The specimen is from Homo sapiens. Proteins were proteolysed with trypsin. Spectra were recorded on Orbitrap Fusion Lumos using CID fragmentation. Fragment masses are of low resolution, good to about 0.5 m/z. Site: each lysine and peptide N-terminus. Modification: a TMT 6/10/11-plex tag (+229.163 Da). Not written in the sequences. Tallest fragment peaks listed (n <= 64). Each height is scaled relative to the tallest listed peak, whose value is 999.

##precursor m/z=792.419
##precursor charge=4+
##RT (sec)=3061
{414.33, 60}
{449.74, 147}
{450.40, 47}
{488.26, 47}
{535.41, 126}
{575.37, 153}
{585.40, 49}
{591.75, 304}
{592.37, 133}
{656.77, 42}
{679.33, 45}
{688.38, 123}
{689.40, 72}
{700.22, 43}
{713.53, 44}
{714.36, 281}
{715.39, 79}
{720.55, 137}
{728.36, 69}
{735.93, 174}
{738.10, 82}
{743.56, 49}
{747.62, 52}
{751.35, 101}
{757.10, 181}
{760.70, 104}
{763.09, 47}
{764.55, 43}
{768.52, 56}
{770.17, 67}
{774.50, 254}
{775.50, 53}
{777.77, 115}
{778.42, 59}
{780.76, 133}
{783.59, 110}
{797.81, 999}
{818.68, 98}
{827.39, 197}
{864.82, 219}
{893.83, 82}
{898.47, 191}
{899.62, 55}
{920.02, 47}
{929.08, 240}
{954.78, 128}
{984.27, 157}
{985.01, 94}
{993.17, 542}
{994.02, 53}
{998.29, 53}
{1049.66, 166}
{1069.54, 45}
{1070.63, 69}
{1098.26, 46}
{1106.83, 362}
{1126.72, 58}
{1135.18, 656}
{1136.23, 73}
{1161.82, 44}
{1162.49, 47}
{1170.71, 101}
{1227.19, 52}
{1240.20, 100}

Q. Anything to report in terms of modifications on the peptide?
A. No modifications to list.

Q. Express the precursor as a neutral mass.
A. Computed: 3165.647 Da. Method: (m/z − 1.00728) × 4.

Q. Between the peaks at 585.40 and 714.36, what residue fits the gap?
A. Here the gap is 128.96, a match for glutamate (E) with its residue mass of 129.04.

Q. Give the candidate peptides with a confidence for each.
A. NQLEIQNLQEDWDHFEPLLSSLLR
Certainty: 0.99

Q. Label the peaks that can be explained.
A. 488.26 y4, 575.37 y5, 688.38 y6, 898.47 y8, 449.74 y8^2+, 864.82 y14^2+, 929.08 y15^2+, 993.17 y16^2+, 1049.66 y17^2+, 1106.83 y18^2+, 738.10 y18^3+, 1170.71 y19^2+, 780.76 y19^3+, 1227.19 y20^2+, 818.68 y20^3+, 585.40 b3, 714.36 b4, 827.39 b5, 1069.54 b7, 535.41 b7^2+, 591.75 b8^2+, 720.55 b10^2+, 1070.63 b15^2+, 1135.18 b16^2+, 1240.20 b18^2+, 797.81 y13-H2O^2+, 689.40 y6 M+1, 715.39 b4 M+1, 899.62 y8 M+1

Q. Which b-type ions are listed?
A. b3, b4, b5, b7, b8, b10, b15, b16 and b18.

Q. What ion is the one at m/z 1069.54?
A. The ion b7 accounts for m/z 1069.54: the first 7 residues (NQLEIQN), charge 1+.

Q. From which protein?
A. Pyruvate dehydrogenase phosphatase regulatory subunit, mitochondrial (PDPR, Q8NCN5), residues 318 to 341.